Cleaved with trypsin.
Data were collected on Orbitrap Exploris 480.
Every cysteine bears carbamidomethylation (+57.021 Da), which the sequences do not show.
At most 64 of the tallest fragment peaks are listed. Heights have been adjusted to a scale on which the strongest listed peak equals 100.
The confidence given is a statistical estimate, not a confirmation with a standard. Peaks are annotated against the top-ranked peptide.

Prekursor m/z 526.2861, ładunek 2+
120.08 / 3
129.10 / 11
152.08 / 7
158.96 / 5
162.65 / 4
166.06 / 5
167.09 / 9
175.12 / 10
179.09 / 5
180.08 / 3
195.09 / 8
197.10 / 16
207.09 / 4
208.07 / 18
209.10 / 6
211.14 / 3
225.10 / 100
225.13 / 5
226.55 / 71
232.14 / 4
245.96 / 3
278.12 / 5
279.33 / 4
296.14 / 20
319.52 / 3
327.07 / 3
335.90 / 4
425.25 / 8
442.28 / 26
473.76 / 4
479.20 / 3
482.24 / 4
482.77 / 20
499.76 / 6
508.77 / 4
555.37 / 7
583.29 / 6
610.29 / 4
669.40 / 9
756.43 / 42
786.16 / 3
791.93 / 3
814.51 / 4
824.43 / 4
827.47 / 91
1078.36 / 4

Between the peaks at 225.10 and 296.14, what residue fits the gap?
Difference 71.04, in line with alanine (A) (residue mass 71.04).

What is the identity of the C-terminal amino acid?
That is arginine (R).

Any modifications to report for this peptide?
Modifications to report: none.

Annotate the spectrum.
175.12 y1 +R; 232.14 y2 +G; 442.28 y4 +PL; 555.37 y5 +I; 669.40 y6 +N; 756.43 y7 +S; 827.47 y8 +A; 482.77 y9²⁺ +H; 225.10 b2 +SH; 296.14 b3 +A; 610.29 b6 +SNI; 425.25 y4-NH3; 473.76 y9-H2O²⁺; 207.09 b2-H2O; 278.12 b3-H2O; 479.20 b5-H2O; 197.10 a2; 209.10 internal HA; 211.14 internal IP

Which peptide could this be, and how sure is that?
SHASNIPLGR - confident, 99%

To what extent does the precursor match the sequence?
The calculated m/z equals 526.2858; accordingly, the error equals +0.6 ppm.

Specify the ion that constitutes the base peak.
The peak at m/z 225.10 comes from b2, that is, the first 2 residues (SH), charge 1+.